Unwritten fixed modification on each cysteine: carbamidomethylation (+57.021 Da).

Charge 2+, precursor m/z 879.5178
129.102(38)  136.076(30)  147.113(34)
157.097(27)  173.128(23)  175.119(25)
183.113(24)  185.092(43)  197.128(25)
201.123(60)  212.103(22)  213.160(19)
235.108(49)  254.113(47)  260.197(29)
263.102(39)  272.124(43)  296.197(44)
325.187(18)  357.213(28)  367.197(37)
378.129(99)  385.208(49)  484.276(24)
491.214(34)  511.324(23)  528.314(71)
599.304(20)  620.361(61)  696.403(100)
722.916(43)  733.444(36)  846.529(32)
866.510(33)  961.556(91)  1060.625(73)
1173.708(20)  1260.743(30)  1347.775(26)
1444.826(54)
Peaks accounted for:
  147.113 y1
  260.197 y2
  620.361 y6
  733.444 y7
  846.529 y8
  961.556 y9
  1060.625 y10
  1173.708 y11
  1260.743 y12
  1347.775 y13
  1444.826 y14
  722.916 y14++
  201.123 b2
  129.102 y1-H2O
  183.113 b2-H2O
  296.197 b3-H2O
  173.128 a2
  157.097 PS-CO internal
  185.092 PS internal
  213.160 LV internal
  254.113 PSS-H2O internal
  272.124 PSS internal
  385.208 SLPS internal
  484.276 PSSLV internal
  599.304 PSSLVD internal
Candidate sequences:
- LSLPSSLVDLISSSVLK (prob. 99%)
Modifications: none
Molecular formula: C79H140N18O26
Theoretical neutral mass: 1757.0186 Da
Share of listed intensity explained: 61%
Bonds covered: 12 of 16
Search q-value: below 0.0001
Order taken from the database: L1-S2, S12-V15

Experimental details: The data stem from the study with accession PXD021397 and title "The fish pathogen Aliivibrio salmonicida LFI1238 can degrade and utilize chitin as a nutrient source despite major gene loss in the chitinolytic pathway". Sample from Aliivibrio salmonicida LFI1238. Sample details: strain: LFI1238; medium: minimal medium with 1% beta-chitin as sole carbon source; time: mid-exponential phase. Digestion of the proteins employed trypsin. The spectra come from Q Exactive, and fragmentation was by HCD.